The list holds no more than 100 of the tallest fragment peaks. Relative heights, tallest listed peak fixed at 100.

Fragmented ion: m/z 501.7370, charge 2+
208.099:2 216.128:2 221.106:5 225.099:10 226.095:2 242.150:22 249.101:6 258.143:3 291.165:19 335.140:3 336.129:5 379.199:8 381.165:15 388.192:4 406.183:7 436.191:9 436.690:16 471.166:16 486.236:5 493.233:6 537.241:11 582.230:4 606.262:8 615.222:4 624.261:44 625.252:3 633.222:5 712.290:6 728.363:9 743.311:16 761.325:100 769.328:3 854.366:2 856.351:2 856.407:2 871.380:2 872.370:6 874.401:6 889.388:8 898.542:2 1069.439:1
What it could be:
1) IQHSMDGSK, 99%
PTMs: none; Elemental formula: C40H67N13O15S; Precursor mass error: -0.6 ppm; Matched intensity: 71%; Bond coverage: 7 of 8; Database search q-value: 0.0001; Source protein: F5/8 type C domain-containing protein (GSONMT00034959001, A0A060ZS16); Position in protein: 91-99; Species: Oncorhynchus mykiss; Precursor neutral mass: 1001.459 Da
Marked peaks: 291.165 (y3+) | 537.241 (y5+) | 624.261 (y6+) | 761.325 (y7+) | 381.165 (y7++) | 889.388 (y8+) | 242.150 (b2+) | 769.328 (b7+) | 856.351 (b8+) | 606.262 (y6-H2O+) | 743.311 (y7-H2O+) | 871.380 (y8-H2O+) | 872.370 (y8-NH3+) | 436.191 (y8-H2O++) | 225.099 (int. HS) | 471.166 (int. HSMD)

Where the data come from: Organism: Oncorhynchus mykiss. Sample details: material: posterior intestinal mucosa; treatment: Yersinia ruckeri biotype 1 (CSF007-82) bath exposure; time: 3 days post exposure; extract: FASP tryptic digest. Protein digestion was performed with trypsin. The instrument used was TripleTOF 5600.